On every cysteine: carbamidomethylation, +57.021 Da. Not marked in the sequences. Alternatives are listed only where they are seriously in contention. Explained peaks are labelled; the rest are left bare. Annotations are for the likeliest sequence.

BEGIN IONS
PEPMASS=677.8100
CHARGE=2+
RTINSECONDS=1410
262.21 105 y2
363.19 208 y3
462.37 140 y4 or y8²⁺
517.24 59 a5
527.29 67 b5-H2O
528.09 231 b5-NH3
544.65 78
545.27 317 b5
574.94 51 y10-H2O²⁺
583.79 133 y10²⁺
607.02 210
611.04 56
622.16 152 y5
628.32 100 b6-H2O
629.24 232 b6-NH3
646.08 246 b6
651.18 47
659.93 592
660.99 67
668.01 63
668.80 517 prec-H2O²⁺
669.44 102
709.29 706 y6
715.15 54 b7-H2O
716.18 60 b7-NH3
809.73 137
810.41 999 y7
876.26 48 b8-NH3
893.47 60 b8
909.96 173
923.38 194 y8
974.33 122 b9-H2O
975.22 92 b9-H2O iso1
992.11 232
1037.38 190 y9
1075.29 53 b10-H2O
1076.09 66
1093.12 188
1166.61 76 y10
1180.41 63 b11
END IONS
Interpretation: GMENLTSCVTSR, probability 99%
PTMs: only the fixed ones | Elemental formula: C52H91N17O21S2 | Monoisotopic mass: 1353.6017 Da | Precursor error: +2.8 ppm | Observed mass: 1353.605 Da

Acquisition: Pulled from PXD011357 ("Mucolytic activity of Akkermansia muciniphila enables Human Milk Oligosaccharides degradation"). Organism: Akkermansia muciniphila ATCC BAA-835. Protein cleavage by trypsin. MS/MS on LTQ Orbitrap, fragmentation by CID. Fragment masses are of low resolution, good to about 0.5 m/z.